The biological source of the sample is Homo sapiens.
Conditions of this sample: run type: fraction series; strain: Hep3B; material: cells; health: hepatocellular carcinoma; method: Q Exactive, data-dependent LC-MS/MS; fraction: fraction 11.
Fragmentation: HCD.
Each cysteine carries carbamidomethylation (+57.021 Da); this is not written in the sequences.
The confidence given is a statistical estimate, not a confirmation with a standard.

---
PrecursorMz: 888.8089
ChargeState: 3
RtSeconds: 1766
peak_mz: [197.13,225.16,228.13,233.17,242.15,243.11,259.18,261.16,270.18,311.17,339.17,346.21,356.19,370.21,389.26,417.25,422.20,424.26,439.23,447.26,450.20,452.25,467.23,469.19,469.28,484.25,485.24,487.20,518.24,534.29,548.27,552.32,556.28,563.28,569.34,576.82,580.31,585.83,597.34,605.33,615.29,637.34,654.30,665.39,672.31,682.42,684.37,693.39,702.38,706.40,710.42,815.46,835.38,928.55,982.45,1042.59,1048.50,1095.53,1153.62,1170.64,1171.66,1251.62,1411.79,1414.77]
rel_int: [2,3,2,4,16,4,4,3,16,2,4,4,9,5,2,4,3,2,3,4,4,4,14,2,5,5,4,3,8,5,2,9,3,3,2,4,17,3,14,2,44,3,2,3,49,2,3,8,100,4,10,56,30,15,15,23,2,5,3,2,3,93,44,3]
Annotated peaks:
y4 346.21
y5 447.26
y6 534.29
y7 605.33
y8 702.38
y9 815.46
y10 928.55
y11 1042.59
y12 1170.64
y12²⁺ 585.83
y15 1411.79
y15²⁺ 706.40
y8-H2O 684.37
y12-NH3 1153.62
y12-H2O²⁺ 576.82
internal GAL 242.15
internal LQN 356.19
internal PSGK 370.21
internal LQNI 469.28
Best candidate: (carb)-GPSGKLWRDGRGALQNIIPASTGAAK (confidence 90%)
Error: -7.8 ppm | Explained intensity: 42% | Backbone bonds with an ion: 10 of 25 | Protein's organism: Homo sapiens | Order not fixed by the main ion series: G1-R11, G12-L14, G23-K26